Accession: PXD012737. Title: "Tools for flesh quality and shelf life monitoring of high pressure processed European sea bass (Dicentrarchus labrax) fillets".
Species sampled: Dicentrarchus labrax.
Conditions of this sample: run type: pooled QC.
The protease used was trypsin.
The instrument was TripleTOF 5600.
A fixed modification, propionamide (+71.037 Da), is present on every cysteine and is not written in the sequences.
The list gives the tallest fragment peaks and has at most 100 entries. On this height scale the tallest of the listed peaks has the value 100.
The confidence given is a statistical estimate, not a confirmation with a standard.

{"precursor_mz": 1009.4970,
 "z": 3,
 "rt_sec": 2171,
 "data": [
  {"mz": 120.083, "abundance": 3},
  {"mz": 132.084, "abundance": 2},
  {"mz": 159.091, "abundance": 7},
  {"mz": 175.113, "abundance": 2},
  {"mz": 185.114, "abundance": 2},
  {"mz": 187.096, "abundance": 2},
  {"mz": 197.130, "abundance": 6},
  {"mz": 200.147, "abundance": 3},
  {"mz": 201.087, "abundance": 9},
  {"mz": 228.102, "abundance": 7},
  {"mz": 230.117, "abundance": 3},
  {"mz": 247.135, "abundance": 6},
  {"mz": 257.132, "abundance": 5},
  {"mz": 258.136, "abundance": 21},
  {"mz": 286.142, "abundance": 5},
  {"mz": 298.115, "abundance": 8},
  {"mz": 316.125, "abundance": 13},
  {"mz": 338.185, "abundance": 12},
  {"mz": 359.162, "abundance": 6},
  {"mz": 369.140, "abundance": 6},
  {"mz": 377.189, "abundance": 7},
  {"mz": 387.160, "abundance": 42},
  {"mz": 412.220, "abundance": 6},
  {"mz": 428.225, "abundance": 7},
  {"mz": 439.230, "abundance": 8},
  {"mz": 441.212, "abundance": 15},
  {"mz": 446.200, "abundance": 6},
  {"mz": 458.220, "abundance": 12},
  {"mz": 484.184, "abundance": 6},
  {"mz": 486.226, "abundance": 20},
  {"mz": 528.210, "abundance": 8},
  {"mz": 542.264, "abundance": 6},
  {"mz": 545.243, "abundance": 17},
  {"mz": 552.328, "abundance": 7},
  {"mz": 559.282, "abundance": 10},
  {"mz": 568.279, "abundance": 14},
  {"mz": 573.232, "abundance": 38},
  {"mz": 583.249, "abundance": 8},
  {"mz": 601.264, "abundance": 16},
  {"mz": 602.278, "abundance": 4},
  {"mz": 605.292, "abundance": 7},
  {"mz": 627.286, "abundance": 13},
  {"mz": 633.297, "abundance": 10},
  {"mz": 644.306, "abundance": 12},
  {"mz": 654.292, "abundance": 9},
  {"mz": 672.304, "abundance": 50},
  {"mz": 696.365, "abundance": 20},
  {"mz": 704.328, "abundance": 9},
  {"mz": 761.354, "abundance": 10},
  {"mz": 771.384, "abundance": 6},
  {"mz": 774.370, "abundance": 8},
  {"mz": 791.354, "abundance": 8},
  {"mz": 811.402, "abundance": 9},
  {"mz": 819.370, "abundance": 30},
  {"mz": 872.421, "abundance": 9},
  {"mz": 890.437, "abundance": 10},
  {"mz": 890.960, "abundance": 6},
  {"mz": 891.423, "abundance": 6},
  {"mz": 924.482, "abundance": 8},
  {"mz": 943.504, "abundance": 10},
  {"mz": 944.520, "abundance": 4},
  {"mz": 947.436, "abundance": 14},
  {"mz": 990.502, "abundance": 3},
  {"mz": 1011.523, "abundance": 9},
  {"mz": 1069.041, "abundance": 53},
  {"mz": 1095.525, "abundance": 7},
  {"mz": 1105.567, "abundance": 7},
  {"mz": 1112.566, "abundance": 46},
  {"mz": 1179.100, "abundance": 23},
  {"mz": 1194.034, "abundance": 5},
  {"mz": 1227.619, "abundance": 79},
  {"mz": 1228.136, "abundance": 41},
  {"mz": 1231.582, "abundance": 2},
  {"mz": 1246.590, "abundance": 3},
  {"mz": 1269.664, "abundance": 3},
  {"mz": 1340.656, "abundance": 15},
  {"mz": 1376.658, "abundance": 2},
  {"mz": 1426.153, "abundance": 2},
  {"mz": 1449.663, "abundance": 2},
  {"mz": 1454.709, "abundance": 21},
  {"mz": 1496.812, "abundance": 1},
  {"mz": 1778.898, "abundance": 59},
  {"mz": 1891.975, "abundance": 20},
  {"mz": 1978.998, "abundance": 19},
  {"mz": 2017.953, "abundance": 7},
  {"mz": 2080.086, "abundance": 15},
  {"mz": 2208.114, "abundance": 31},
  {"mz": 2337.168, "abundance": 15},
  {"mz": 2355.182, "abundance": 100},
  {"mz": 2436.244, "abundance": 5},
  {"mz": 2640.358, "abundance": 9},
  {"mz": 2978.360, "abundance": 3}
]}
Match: ADAEWVFAGTSLPVQNIDTSIDKTEYR, high, 99%
Mods: none
Elemental formula: C134H204N34O46
Mass error: +0.8 ppm
Intensity explained: 61%
Species: Dicentrarchus labrax
Precursor neutral mass: 3025.469 Da
Residues whose order the peaks leave open: A1-E4, P13-Q15, I17-D18, T24-E25, Y26-R27
Peak annotations: 2355.182 y21, 1227.619 y22(2+), 1778.898 y15, 1069.041 y19(2+), 672.304 b6, 1112.566 y9, 573.232 b5, 2208.114 y20, 819.370 b7, 1454.709 y12, 696.365 y5, 1891.975 y16, 1978.998 y17, 1340.656 y11, 2080.086 y18, 2337.168 y21-H2O, 568.279 y4, 947.436 b9, 644.306 a6, 338.185 y2, 811.402 y6, 2640.358 y23, 201.087 internal AE, 654.292 b6-H2O, 1011.523 y8, 924.482 y7, 439.230 internal PVQN, 159.091 imm W, 605.292 y10-H2O(2+), 1095.525 y9-NH3, 369.140 b4-H2O, 197.130 internal PV, 2436.244 y22-H2O, 120.083 imm F, 230.117 a3, 1376.658 y24-NH3(2+)